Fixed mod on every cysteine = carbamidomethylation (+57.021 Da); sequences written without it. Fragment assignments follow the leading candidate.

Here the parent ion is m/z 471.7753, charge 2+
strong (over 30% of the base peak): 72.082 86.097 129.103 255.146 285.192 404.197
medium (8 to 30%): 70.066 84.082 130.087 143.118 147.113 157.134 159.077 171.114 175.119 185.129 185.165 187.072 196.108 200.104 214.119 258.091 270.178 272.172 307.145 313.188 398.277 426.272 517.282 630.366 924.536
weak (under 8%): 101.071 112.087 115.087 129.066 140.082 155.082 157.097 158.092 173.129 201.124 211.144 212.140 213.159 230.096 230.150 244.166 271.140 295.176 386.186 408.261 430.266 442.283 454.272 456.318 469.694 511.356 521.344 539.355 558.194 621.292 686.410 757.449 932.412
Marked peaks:
ion	m/z
y1+ +K	147.113
y2+ +C	307.145
y3+ +P	404.197
y4+ +I	517.282
y5+ +I	630.366
b1+ +(+27.99)-K	157.097
b2+ +G	214.119
b3+ +V	313.188
b4+ +I	426.272
b5+ +I	539.355
b5++	270.178
y1-NH3+	130.087
y3-H2O+	386.186
b2-H2O+	196.108
b3-H2O+	295.176
b4-H2O+	408.261
b5-H2O+	521.344
a1+	129.103
a3+	285.192
a4+	398.277
internal VI-CO	185.165
internal IP	211.144
internal VI	213.159
internal PC-CO	230.096
internal PC	258.091
imm(P)	70.066
imm(V)	72.082
imm(K-NH3)	84.082
imm(L/I)	86.097
Candidates: {"(+27.99)-KGVIIPCK": "85%", "something else": "15%"}
Modified residues: formylation on the N-terminus | Molecular formula: C42H75N11O11S | Calculated mass: 941.5368 Da | Intensity explained: 56% | Cleavages seen: 7 of 7 | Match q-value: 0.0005 | Protein's organism: Sordaria macrospora | Measured neutral mass: 941.536 Da

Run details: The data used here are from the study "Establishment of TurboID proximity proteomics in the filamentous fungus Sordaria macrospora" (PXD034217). The sample material stems from Sordaria macrospora. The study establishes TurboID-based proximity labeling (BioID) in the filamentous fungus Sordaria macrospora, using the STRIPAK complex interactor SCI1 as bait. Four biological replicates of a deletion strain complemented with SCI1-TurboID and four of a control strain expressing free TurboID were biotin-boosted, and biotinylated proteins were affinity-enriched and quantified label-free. Mycelium ground in liquid nitrogen, lysed, SDS-denatured; biotinylated proteins enriched on Strep-Tactin Sepharose, short SDS-PAGE, in-gel trypsin digest, C18 StageTips; nanoLC C18 50 cm, Q Exactive HF, HCD, label-free quantification (MaxQuant). The digestion used trypsin. The instrument used was Q Exactive HF. Fragments with a clear isotope pattern were recalculated as singly charged ions.